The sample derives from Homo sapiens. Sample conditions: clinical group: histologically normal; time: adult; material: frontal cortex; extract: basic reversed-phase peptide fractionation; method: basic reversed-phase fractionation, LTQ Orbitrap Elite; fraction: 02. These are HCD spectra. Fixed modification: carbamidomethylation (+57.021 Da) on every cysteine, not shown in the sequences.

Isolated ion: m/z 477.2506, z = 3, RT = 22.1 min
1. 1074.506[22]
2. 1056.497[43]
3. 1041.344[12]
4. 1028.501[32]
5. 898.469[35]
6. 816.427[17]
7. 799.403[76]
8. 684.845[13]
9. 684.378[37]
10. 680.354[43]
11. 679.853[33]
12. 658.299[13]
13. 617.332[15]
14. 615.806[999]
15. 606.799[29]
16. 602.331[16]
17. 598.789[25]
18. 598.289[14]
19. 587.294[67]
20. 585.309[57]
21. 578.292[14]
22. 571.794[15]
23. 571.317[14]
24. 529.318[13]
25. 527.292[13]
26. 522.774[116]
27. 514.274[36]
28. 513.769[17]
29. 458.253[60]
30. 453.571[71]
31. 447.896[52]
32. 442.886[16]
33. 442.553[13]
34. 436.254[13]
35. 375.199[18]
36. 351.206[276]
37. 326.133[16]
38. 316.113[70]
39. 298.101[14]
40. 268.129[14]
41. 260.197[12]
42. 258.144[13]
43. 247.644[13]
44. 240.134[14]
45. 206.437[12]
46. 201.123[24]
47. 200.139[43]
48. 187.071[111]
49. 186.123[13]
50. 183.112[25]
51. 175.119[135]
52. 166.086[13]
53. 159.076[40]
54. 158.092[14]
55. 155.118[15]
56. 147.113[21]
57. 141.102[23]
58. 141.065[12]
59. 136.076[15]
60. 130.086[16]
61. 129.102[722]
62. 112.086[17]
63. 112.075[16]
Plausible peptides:
  AKGEEVDVARAER (99%)
Chemical formula: C58H100N20O22; Calculated mass: 1428.7321 Da; Error: -1.5 ppm; Intensity explained: 66%; Bonds covered: 10 of 12; Protein: N(G),N(G)-dimethylarginine dimethylaminohydrolase 1 (DDAH1, O94760); Protein's organism: Homo sapiens; Order not shown by the fragments: A9-R10, A11-E12
Peak labels: 615.806 y(11)^2, 351.206 y(6)^2, 175.119 y(1), 522.774 y(9)^2, 187.071 internal GE, 799.403 y(7)-NH3, 453.571 y(12)^3, 316.113 internal GEE, 587.294 y(10)^2, 458.253 y(8)^2, 585.309 y(5)-NH3, 200.139 b(2), 680.354 y(12)^2 M+1, 159.076 internal GE-CO, 684.378 y(6)-NH3, 514.274 y(4)-NH3, 898.469 y(8)-NH3, 679.853 y(12)^2, 606.799 y(11)-H2O^2, 183.112 b(2)-NH3, 375.199 y(3), 112.086 imm(R-NH3), 816.427 y(7), 513.769 y(9)-H2O^2, 602.331 y(5), 240.134 b(3)-NH3, 158.092 y(1)-NH3, 298.101 internal GEE-H2O, 578.292 y(10)-H2O^2, 186.123 internal KG